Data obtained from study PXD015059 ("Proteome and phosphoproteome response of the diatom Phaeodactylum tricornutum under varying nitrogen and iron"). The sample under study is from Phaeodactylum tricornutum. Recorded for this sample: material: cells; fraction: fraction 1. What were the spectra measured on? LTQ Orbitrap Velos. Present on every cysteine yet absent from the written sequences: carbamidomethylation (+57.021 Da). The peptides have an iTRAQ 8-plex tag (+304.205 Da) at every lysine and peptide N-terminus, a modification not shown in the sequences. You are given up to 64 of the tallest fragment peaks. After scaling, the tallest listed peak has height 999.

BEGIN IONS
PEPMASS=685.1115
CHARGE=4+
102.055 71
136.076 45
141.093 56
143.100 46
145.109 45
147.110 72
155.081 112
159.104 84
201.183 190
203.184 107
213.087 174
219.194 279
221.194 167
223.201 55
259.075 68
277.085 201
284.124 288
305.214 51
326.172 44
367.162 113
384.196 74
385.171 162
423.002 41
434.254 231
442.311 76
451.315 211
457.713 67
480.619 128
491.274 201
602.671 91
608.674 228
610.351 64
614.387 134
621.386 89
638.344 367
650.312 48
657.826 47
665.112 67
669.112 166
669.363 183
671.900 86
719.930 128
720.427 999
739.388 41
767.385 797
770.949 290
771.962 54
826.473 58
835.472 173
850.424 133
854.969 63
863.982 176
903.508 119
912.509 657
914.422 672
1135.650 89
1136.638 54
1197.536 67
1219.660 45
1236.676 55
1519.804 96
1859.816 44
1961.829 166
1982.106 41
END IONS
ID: EGFEM(ox)PGETPDLCAKK, 0.99
Modifications: oxidation on M5
Molecular formula: C98[13C]21H193N28[15N]3O37S2
Mass error: -2.3 ppm
Matched intensity: 75%
Cleavages seen: 13 of 15
Neutral mass: 2736.417 Da
Interpreted peaks:
720.427: y7++
767.385: b4
914.422: b5
912.509: y11++
638.344: b3
770.949: y8++
284.124: internal PGE
434.254: b1
608.674: y11+++
451.315: y1
277.085: internal EM(ox)
491.274: b2
669.363: precursor-CH4SO++++ isotope
863.982: y10++
213.087: internal PD
835.472: y9++
669.112: precursor-CH4SO++++
385.171: internal PGET
614.387: y5++
850.424: b5-CH4SO
480.619: y7+++
903.508: y11-H2O++
155.081: internal PG
671.900: y6++
442.311: y2++
102.055: immonium E
259.075: internal EM(ox)-H2O
1197.536: b8
610.351: a3
854.969: y10-H2O++
826.473: y9-H2O++
305.214: cleaved tag
326.172: internal PDL
739.388: a4